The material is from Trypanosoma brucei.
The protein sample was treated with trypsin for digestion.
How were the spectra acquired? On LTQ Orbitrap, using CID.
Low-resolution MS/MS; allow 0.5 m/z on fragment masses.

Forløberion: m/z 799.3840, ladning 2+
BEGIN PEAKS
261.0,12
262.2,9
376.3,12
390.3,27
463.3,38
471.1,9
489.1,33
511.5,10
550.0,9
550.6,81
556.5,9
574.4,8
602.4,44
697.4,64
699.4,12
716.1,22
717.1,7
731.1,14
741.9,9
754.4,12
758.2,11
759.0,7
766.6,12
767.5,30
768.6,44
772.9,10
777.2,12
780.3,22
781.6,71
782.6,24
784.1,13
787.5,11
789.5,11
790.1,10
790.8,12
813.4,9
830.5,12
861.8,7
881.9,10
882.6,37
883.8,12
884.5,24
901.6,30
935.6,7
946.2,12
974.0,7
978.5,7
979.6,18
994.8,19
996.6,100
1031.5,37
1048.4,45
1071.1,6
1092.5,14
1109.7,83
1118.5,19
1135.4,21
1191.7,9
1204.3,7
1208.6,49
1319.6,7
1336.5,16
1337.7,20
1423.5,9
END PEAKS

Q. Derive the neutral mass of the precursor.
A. Multiplying (m/z − 1.00728) by 2 gives a neutral mass of 1596.753 Da.

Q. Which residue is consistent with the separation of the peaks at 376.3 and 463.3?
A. It works out to 87.0, which fits serine (S) (residue mass 87.0).

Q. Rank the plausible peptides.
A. M(ox)LEVLNNAFSSNSR [99%]

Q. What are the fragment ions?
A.
261.0 → b2
376.3 → y3
390.3 → b3
463.3 → y4
489.1 → b4
550.6 → y5
574.4 → a5
602.4 → b5
697.4 → y6
699.4 → b6-NH3
768.6 → y7
790.8 → prec-H2O^2
813.4 → b7-NH3
830.5 → b7
882.6 → y8
884.5 → b8-NH3
901.6 → b8
978.5 → y9-H2O
996.6 → y9
1048.4 → b9
1092.5 → y10-NH3
1109.7 → y10
1118.5 → b10-NH3
1191.7 → y11-NH3
1208.6 → y11
1337.7 → y12

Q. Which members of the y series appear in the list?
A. y3, y4, y5, y6, y7, y8, y9, y10, y11 and y12.